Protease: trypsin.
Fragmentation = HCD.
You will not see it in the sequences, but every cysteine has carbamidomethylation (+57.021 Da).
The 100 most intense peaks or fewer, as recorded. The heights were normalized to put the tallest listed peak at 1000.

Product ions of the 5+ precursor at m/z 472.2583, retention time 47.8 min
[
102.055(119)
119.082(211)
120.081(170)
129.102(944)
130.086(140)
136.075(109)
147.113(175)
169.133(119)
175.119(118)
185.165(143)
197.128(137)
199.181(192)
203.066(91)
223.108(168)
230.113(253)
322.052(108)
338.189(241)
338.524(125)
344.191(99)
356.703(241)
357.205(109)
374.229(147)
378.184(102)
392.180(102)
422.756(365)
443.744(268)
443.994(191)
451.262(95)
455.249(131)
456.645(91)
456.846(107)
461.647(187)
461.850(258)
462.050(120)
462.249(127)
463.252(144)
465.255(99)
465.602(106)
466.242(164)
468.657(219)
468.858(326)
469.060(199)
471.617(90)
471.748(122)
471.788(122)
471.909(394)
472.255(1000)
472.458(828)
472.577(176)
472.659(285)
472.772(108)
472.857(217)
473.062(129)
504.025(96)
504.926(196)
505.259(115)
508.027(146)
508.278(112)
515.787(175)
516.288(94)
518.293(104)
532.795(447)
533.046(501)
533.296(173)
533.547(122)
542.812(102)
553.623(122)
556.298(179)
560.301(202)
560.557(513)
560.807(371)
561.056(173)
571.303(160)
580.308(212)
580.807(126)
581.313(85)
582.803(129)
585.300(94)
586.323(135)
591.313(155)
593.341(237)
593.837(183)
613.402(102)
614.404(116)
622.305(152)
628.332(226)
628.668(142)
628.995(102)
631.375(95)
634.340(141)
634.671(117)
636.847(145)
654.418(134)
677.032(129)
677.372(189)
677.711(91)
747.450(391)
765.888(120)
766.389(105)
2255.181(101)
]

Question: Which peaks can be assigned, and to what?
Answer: y1 +K 147.113, y7^2 451.262, y8^2 +E 515.787, y8^3 344.191, y9^2 +E 580.308, y10^2 +I 636.847, y12^2 +EE 765.888, y13^3 +K 553.623, y14^3 +L 591.313, y15^3 +E 634.340, y16^3 +K 677.032, b2 +TQ 230.113, b5 +VKE 586.323, y1-H2O 129.102, y1-NH3 130.086, y9-H2O^2 571.303, y10-NH3^2 628.332, precursor-H2O^5 468.657, precursor-NH3^5 468.858, precursor^5 472.255, Imm-E 102.055, precursor-NH3^5 iso1 469.060, precursor^5 iso1 472.458, precursor^5 iso2 472.659, precursor^5 iso3 472.857, y8^2 iso1 516.288, y9^2 iso1 580.807, y9^2 iso2 581.313, y15^3 iso1 634.671, y16^3 iso1 677.372, y16^3 iso2 677.711, y12^2 iso1 766.389

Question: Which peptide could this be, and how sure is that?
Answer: TQVKELKEEIEEKNRENLK
Confidence in the match: 99%

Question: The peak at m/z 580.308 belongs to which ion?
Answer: The ion y9^2 accounts for m/z 580.308: the last 9 residues (EEKNRENLK), charge 2+.

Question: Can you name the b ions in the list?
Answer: b2 and b5.

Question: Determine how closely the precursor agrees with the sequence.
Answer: Using the theoretical m/z of 472.2592, one obtains an error of -2.0 ppm.